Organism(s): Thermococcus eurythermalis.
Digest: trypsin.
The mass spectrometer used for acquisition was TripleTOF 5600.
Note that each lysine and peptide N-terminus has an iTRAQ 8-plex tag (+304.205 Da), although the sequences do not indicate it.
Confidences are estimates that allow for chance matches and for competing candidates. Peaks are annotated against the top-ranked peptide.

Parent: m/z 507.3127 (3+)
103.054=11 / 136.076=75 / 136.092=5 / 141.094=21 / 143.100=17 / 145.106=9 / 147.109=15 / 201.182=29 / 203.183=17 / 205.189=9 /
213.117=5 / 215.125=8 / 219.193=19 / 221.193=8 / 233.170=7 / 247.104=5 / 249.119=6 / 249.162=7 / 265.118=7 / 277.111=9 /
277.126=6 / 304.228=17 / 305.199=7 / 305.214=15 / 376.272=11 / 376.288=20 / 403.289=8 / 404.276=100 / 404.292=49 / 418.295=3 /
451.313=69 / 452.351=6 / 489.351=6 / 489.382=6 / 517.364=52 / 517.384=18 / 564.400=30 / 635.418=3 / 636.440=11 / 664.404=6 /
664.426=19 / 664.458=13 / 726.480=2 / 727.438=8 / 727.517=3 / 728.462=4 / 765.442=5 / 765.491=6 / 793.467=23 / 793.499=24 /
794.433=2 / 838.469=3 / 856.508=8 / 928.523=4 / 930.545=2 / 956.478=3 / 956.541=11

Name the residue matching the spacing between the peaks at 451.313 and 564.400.
The match is leucine or isoleucine (L/I): gap 113.087, residue mass 113.084.

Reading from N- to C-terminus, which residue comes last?
Lysine, K.

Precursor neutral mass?
Result 1518.916 Da; calc: (m/z − 1.00728) × 3.

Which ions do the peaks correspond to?
451.31 (y1), 564.40 (y2), 727.44 (y3), 856.51 (y4), 404.28 (b1), 517.36 (b2), 664.43 (b3), 793.47 (b4), 956.54 (b5), 838.47 (y4-H2O), 376.29 (a1), 489.38 (a2), 636.44 (a3), 928.52 (a5), 249.12 (internal FE-CO), 277.11 (internal FE), 136.08 (imm Y), 305.21 (tag ion)

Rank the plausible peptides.
1. VIFEYLK [0.99]

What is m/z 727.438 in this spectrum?
Peak m/z 727.438 -> y3: the last 3 residues (YLK), charge 1+.

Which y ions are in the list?
y1, y2, y3 and y4.

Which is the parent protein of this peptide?
Plasmid stabilization protein (TEU_10510, A0A097QW81), residues 64 to 70.

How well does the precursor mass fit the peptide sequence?
Error -7.1 ppm vs. calculated m/z 507.3163.